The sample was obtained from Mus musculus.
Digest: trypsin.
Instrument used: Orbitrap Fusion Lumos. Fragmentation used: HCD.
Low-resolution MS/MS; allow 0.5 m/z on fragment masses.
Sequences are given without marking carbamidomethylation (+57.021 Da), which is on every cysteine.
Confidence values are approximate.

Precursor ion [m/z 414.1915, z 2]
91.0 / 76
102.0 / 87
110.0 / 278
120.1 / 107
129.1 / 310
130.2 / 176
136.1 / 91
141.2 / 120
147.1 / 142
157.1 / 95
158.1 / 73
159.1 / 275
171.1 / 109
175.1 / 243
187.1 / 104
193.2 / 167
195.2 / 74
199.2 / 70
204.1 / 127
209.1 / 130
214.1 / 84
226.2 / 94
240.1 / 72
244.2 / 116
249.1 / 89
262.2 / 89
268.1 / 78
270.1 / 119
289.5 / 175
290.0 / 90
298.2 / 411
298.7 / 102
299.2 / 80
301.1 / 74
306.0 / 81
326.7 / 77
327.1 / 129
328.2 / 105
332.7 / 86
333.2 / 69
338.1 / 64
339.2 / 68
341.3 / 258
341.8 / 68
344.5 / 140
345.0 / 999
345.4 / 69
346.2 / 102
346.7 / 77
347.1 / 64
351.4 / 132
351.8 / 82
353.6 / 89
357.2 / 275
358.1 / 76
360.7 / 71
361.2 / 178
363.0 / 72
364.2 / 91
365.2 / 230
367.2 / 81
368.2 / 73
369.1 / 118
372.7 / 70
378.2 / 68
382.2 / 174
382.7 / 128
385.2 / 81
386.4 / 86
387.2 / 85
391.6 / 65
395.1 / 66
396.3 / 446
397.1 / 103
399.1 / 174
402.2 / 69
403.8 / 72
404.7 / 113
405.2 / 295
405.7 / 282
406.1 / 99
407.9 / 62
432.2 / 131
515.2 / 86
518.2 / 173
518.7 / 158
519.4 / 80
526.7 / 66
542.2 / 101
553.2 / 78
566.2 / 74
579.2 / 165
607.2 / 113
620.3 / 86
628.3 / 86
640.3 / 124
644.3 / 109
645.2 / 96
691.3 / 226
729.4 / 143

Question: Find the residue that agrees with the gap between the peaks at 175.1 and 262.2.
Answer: Gap of 87.1 observed, consistent with residue mass 87.0 for serine (S).

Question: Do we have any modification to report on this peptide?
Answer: Yes. Modification(s): oxidation on M2 and oxidation on M3.

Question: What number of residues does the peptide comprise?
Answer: Its length is 7 residues.

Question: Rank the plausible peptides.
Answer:
1) TM(ox)M(ox)AVSR, probability 99%

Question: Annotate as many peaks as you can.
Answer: 175.1: y1 +R | 262.2: y2 +S | 361.2: y3 +V | 432.2: y4 +A | 579.2: y5 +M(ox) | 249.1: b2 +TM(ox) | 396.3: b3 +M(ox) | 566.2: b5 +AV | 157.1: y1-H2O | 378.2: b3-H2O | 405.2: precursor-H2O 2+ | 397.1: b3 M+1

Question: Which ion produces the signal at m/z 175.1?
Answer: m/z 175.1 is due to y1, that is, the last residue (R), charge 1+.

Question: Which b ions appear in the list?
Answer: b2, b3 and b5.

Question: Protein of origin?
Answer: Nuclear nucleic acid-binding protein C1D (C1d, O35473), residues 34 to 40.

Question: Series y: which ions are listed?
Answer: y1, y2, y3, y4 and y5.